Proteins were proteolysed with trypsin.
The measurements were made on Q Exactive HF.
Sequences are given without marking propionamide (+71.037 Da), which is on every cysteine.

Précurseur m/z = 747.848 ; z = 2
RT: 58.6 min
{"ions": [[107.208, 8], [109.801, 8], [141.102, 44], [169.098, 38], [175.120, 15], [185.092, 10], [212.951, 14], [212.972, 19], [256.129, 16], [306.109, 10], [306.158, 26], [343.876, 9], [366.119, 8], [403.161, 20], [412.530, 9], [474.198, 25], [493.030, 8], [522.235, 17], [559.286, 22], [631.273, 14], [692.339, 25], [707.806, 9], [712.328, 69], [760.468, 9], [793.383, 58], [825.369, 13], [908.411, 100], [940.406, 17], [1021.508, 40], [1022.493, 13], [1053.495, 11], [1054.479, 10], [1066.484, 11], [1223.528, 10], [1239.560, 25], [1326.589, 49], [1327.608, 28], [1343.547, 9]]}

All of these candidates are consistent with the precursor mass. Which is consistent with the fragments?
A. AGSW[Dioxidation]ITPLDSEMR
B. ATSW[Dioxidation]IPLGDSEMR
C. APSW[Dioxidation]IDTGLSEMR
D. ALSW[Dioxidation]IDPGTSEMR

Final answer: C, APSW[Dioxidation]IDTGLSEMR. Count of matched b and y ions: 4 for A, 4 for B, 13 for C and 5 for D.

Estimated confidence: 0.90
Labelled peaks:
* 141.102 = a2
* 169.098 = b2
* 175.120 = y1
* 185.092 = int(PS)
* 256.129 = b3
* 306.109 = int(SW[Dioxidation])
* 306.158 = y2
* 403.161 = int(PSW[Dioxidation])
* 474.198 = b4
* 522.235 = y4
* 631.273 = int(PSW[Dioxidation]ID)
* 692.339 = y6
* 712.328 = y12++
* 793.383 = y7
* 908.411 = y8
* 1021.508 = y9
* 1239.560 = y10
* 1326.589 = y11